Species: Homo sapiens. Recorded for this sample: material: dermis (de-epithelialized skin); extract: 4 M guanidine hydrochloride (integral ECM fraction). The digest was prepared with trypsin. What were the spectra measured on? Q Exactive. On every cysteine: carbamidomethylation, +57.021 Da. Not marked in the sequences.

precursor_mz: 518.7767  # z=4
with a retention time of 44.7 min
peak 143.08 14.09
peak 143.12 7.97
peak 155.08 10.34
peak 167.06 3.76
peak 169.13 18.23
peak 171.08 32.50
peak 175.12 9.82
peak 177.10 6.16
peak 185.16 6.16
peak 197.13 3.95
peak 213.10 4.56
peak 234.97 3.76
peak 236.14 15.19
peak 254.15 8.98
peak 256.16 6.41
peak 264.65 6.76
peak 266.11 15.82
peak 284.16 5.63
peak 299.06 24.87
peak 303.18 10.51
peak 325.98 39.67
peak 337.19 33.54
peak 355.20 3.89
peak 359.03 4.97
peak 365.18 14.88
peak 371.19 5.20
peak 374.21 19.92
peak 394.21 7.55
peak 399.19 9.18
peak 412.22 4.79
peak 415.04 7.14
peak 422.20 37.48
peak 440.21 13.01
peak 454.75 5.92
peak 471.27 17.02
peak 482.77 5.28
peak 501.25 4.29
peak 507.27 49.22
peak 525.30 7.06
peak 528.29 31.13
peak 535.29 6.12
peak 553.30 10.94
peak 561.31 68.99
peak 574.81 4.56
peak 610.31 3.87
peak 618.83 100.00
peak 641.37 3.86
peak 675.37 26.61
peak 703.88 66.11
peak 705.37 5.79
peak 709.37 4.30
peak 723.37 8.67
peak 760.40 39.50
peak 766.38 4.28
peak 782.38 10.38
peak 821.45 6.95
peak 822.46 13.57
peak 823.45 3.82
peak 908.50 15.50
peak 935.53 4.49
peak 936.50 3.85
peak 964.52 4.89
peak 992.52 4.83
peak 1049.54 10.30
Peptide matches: {"EGPVGLP(+15.99)GIDGRP(+15.99)GPIGPAGAR": "70%"}
Neutral mass: 2071.078 Da
Assigned peaks: 175.12 -> y1 | 303.18 -> y3 | 374.21 -> y4 | 471.27 -> y5 | 236.14 -> y5^2+ | 528.29 -> y6 | 264.65 -> y6^2+ | 641.37 -> y7 | 908.50 -> y10 | 454.75 -> y10^2+ | 561.31 -> y12^2+ | 618.83 -> y13^2+ | 675.37 -> y14^2+ | 703.88 -> y15^2+ | 760.40 -> y16^2+ | 507.27 -> y16^3+ | 440.21 -> b5 | 553.30 -> b6 | 723.37 -> b8 | 610.31 -> y13-NH3^2+ | 266.11 -> b3-H2O | 365.18 -> b4-H2O | 422.20 -> b5-H2O | 535.29 -> b6-H2O | 412.22 -> a5 | 525.30 -> a6 | 143.08 -> int P(+15.99)G-CO | 155.08 -> int GP | 169.13 -> int PV-CO | 171.08 -> int P(+15.99)G | 197.13 -> int PV | 254.15 -> int GPV | 284.16 -> int GLP(+15.99) | 399.19 -> int P(+15.99)GID